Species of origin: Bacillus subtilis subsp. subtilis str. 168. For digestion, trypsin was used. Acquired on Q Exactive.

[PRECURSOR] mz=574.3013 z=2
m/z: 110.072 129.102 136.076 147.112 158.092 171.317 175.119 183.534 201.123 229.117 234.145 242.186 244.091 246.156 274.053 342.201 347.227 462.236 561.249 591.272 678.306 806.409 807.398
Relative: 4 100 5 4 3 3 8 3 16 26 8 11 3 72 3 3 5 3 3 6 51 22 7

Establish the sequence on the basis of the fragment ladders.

A neutral mass of 1146.588 Da follows from the precursor at m/z 574.3013 with charge 2+.

In the y series, reading runs from the C-terminus and begins at water plus a proton (19.018):
y1 175.119: +156.101 = R
y2 246.156: +71.037 = A
y4 462.236: +216.080 = perhaps C + L/I, or D + T, or E + S (order unknown)
y5 591.272: +129.036 = E
y6 678.306: +87.034 = S
y7 806.409: +128.103 = K
Intact peptide (MH+) less the final y ion: 341.19 = an unassigned stretch

b ladder from the N-terminus, baseline proton = 1.007:
b2 229.117: +228.110 = perhaps D + L/I, or E + V, or M + P (order unknown)
b3 342.201: +113.084 = L/I

Partial sequence: <gap 228.110>LKSE<gap 216.080>AR. Leu and Ile weigh the same, so both are written L.

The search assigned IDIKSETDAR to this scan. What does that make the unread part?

228.110 Da is ID, whose residues add up to 228.111.
216.080 Da is TD, whose residues add up to 216.075.
Total: 1146.588 Da calculated, 1146.588 Da from the precursor.

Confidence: very high, 99%
Fragment ions: y2 at 246.156, y6 at 678.306, b2 at 229.117, y7 at 806.409, a2 at 201.123, internal IK at 242.186, y1 at 175.119, y5 at 591.272, b3 at 342.201, y4 at 462.236, y1-NH3 at 158.092